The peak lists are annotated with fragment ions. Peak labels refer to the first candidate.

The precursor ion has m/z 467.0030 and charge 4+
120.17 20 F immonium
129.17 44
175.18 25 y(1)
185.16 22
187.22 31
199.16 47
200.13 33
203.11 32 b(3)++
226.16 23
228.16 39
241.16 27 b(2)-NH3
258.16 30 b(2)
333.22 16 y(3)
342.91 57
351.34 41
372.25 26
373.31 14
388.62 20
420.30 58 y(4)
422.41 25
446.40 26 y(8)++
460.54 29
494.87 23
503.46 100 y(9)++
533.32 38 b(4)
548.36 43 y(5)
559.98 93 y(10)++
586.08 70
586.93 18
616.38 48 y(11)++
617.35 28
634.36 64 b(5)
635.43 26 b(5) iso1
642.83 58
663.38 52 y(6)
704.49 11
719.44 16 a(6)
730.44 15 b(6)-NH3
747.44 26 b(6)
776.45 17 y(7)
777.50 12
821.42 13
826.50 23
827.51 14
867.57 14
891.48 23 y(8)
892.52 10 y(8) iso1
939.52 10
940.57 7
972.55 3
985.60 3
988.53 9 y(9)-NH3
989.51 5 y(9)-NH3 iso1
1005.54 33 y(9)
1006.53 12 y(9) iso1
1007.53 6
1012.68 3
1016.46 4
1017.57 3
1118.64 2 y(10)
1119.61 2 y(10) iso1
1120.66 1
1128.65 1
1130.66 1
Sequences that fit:
  TRFQTLINDLDKSTGR - 99%
Elemental formula: C79H133N25O27
Monoisotopic mass: 1863.9803 Da
Mass error: +1.4 ppm
Intensity explained: 53%
Backbone bonds with an ion: 13 of 15
Species: Homo sapiens
Residues the ladder does not order: T1-R2, T14-G15

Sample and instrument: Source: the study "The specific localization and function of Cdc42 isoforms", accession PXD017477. Origin (species): Homo sapiens. Recorded for this sample: strain: HEK; material: cell lysate; extract: GFP-Trap immunoprecipitation, on-bead trypsin/LysC digest; time: 2 days after transfection. Proteins were digested with trypsin. Setup: Orbitrap Fusion, HCD. MS2 resolution: low (0.5 m/z tolerance).